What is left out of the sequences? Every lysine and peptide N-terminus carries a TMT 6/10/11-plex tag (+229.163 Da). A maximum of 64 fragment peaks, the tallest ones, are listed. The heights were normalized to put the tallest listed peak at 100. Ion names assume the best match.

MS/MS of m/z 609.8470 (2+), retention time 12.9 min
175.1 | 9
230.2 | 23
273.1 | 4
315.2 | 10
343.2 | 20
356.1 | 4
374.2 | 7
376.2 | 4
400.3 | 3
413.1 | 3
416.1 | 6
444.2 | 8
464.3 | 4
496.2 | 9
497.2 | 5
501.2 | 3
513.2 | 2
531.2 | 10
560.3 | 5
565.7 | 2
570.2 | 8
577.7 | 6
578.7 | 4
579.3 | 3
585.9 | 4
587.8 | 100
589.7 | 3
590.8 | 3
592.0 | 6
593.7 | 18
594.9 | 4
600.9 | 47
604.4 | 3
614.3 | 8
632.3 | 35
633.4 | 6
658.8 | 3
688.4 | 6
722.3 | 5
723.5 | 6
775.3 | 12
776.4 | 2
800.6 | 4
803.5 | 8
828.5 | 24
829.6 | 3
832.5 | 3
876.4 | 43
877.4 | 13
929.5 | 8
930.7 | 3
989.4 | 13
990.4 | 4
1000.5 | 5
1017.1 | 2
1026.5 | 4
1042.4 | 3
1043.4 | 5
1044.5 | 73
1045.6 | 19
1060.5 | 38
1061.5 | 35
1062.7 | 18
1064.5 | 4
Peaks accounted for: 175.1 y(1), 688.4 y(6), 775.3 y(7), 876.4 y(8), 343.2 b(1), 444.2 b(2), 531.2 b(3), 632.3 b(4), 828.5 b(6), 929.5 b(7), 1044.5 b(8), 273.1 y(2)-17, 374.2 y(3)-17, 570.2 y(5)-17, 513.2 b(3)-18, 614.3 b(4)-18, 1026.5 b(8)-18, 315.2 a(1), 604.4 a(4), 600.9 parent-18(2+), 633.4 b(4) isotope, 776.4 y(7) isotope, 829.6 b(6) isotope, 877.4 y(8) isotope, 1045.6 b(8) isotope
Sequence: LTSTPVTDR - 0.99
Chemical formula: C49[13C]4H92N13[15N]O18
Error: -2.0 ppm
Share of listed intensity explained: 50%
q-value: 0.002
Taxon: Homo sapiens
Residues whose order the peaks leave open: P5-V6

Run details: In terms of species, the sample is from Homo sapiens. Experimental condition: material: nuclear lysate; extract: streptavidin enrichment of biotin-tagged chromatin proteins. Proteins were cut into peptides with trypsin. Which instrument and fragmentation? LTQ Orbitrap and CID. Expect fragment mass errors of up to 0.5 m/z.